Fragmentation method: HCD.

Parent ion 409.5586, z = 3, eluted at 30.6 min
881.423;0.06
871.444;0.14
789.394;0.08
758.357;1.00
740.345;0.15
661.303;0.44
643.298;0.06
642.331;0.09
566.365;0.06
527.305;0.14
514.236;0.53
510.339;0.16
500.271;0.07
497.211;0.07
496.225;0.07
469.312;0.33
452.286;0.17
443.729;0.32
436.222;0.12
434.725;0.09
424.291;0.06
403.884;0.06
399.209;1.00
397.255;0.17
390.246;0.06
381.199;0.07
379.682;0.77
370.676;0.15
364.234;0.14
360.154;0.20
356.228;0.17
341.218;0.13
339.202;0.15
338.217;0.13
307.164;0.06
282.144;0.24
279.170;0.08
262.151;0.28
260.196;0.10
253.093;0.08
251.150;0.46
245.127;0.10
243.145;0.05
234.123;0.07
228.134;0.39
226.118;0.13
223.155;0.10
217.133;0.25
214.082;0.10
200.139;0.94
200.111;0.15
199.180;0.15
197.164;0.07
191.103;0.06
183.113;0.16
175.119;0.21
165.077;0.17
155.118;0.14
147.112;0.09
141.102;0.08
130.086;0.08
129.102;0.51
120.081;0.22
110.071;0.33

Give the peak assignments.
- y_1+ +R, 175.119
- y_2+ +S, 262.151
- y_3+ +H, 399.209
- y_3++, 200.111
- y_4+ +D, 514.236
- y_5+ +F, 661.303
- y_6+ +P, 758.357
- y_6++, 379.682
- y_7+ +L, 871.444
- y_7++, 436.222
- b_2+ +KN, 243.145
- b_3+ +I, 356.228
- b_4+ +L, 469.312
- b_5+ +P, 566.365
- y_2-NH3+, 245.127
- y_3-H2O+, 381.199
- y_3-H2O++, 191.103
- y_4-H2O+, 496.225
- y_4-NH3+, 497.211
- y_5-H2O+, 643.298
- y_6-H2O+, 740.345
- y_6-H2O++, 370.676
- b_2-NH3+, 226.118
- b_3-H2O+, 338.217
- b_3-NH3+, 339.202
- b_4-NH3+, 452.286
- precursor-NH3+++, 403.884
- int. NI-CO, 200.139
- int. NI, 228.134
- int. DH, 253.093
- int. NIL, 341.218
- int. PFD, 360.154
- immonium H, 110.071
- immonium F, 120.081

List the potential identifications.
KNILPFDHSR (firm)

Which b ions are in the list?
b2, b3, b4 and b5.

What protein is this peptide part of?
Tyrosine-protein phosphatase non-receptor type 6 (PTPN6, P29350), residues 277 to 286.

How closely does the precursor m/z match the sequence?
Error -2.3 ppm vs. calculated m/z 409.5595.